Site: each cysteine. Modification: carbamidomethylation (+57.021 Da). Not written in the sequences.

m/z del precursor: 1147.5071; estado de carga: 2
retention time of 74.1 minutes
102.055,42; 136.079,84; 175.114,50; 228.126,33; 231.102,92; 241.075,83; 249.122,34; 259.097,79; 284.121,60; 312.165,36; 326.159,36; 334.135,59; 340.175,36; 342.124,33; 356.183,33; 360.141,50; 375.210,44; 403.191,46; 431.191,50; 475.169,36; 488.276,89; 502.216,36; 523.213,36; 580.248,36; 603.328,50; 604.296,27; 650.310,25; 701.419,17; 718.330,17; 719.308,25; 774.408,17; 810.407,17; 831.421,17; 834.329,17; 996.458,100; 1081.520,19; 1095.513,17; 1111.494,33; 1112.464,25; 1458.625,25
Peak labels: y4+ at 488.276 | y6+ at 718.330 | y8+ at 996.458 | y9+ at 1111.494 | y12+ at 1458.625 | b9+ at 1112.464 | b3-H2O+ at 284.121 | internal TEE at 360.141 | immonium E at 102.055
Interpretation: ATEEIYEEFADMFDDLAER
Conf.: highly likely, 90%
Competing matches: none found
Modified residues: none; Chemical formula: C100H144N22O38S; Calculated monoisotopic mass: 2292.9733 Da; Precursor mass error: +11.5 ppm; Backbone bonds with an ion: 6 of 18; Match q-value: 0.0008; Protein's organism: Helicobacter pylori; Order not shown by the fragments: A1-E7, E8-F9, M12-F13, L16-R19

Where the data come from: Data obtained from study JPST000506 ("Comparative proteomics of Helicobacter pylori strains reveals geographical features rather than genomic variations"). Recorded for this sample: organism: Helicobacter pylori. Proteins were digested with trypsin.